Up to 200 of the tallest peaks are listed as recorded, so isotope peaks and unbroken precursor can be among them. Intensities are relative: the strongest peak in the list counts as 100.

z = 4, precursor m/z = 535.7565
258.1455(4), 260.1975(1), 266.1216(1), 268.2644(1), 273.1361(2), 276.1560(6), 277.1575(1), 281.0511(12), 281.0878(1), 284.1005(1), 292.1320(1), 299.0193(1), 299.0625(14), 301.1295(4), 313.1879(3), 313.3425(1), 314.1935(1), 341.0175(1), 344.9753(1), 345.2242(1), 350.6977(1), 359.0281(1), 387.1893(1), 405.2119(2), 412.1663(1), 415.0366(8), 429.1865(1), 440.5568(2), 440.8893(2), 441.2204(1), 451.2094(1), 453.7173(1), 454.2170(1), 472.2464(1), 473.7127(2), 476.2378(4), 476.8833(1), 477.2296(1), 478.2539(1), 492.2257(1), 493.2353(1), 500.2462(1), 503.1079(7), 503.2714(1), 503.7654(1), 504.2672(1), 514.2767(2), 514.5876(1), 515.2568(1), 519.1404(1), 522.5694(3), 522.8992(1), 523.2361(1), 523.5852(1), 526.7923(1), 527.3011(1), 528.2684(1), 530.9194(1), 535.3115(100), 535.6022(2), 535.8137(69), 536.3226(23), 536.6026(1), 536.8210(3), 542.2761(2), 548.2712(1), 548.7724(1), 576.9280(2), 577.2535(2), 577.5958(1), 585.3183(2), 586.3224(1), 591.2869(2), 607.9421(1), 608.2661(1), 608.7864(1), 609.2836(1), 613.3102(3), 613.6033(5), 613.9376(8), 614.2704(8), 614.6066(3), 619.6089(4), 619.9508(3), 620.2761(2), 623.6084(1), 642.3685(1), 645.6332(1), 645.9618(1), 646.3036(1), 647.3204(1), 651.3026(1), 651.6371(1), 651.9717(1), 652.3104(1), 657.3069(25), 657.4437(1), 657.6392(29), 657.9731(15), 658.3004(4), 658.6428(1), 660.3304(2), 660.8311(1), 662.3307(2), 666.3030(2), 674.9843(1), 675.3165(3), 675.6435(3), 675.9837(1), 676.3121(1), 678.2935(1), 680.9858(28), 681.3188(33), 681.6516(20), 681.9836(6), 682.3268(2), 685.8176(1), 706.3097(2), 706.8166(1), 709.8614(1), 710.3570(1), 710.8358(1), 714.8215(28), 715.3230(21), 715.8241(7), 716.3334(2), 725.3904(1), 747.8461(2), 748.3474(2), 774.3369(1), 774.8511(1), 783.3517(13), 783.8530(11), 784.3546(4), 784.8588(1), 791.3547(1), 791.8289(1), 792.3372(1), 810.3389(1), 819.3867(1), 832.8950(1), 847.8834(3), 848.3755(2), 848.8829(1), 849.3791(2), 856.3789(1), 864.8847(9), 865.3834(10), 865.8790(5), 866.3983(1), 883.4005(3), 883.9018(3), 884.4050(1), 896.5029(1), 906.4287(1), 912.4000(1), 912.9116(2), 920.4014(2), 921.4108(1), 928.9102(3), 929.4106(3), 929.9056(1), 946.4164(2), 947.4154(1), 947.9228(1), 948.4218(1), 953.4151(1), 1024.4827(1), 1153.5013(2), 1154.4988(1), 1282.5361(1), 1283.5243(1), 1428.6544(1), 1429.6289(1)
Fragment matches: 276.1560 is y2, 476.2378 is y4, 678.2935 is y6, 792.3372 is y7, 946.4164 is y9, 473.7127 is y9 2+, 608.7864 is y11 2+, 666.3030 is y12 2+, 1428.6544 is y13, 714.8215 is y13 2+, 476.8833 is y13 3+, 783.3517 is y14 2+, 522.5694 is y14 3+, 864.8847 is y15 2+, 576.9280 is y15 3+, 928.9102 is y16 2+, 619.6089 is y16 3+, 657.3069 is y17 3+, 493.2353 is y17 4+, 680.9858 is y18 3+, 832.8950 is b15 2+, 258.1455 is y2-H2O, 387.1893 is y3-H2O, 774.3369 is y7-H2O, 706.3097 is y13-NH3 2+, 774.8511 is y14-NH3 2+, 856.3789 is y15-NH3 2+, 920.4014 is y16-NH3 2+, 273.1361 is internal YH-CO, 292.1320 is internal QY, 301.1295 is internal YH, 313.1879 is internal ALQ, 405.2119 is internal LQY, 429.1865 is internal QYH, 542.2761 is internal LQYH, 277.1575 is y2 isotope, 314.1935 is internal ALQ isotope, 522.8992 is y14 3+ isotope, 523.2361 is y14 3+ 2nd isotope, 609.2836 is y11 2+ isotope, 657.6392 is y17 3+ isotope, 657.9731 is y17 3+ 2nd isotope, 681.3188 is y18 3+ isotope, 681.6516 is y18 3+ 2nd isotope, 681.9836 is y18 3+ 3rd isotope, 706.8166 is y13-NH3 2+ isotope, 715.3230 is y13 2+ isotope, 715.8241 is y13 2+ 2nd isotope, 783.8530 is y14 2+ isotope, 784.3546 is y14 2+ 2nd isotope, 784.8588 is y14 2+ 3rd isotope, 865.3834 is y15 2+ isotope, 865.8790 is y15 2+ 2nd isotope, 929.4106 is y16 2+ isotope, 929.9056 is y16 2+ 2nd isotope, 947.4154 is y9 isotope, 948.4218 is y9 2nd isotope
Best hit: VALQYHPDRNPGNSDAEEK
Confidence in the match: 0.99
Close rivals: none
PTMs: none; Formula: C90H138N28O33; Precursor mass error: -0.6 ppm; Explained intensity: 46%; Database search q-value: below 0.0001; Precursor neutral mass: 2138.997 Da

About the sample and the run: Species: Myxococcus xanthus DK 1622. The sample: strain: DK1622 background; material: cells. Digestion: trypsin. Tandem mass spectra were obtained on Orbitrap Exploris 480 by means of HCD fragmentation.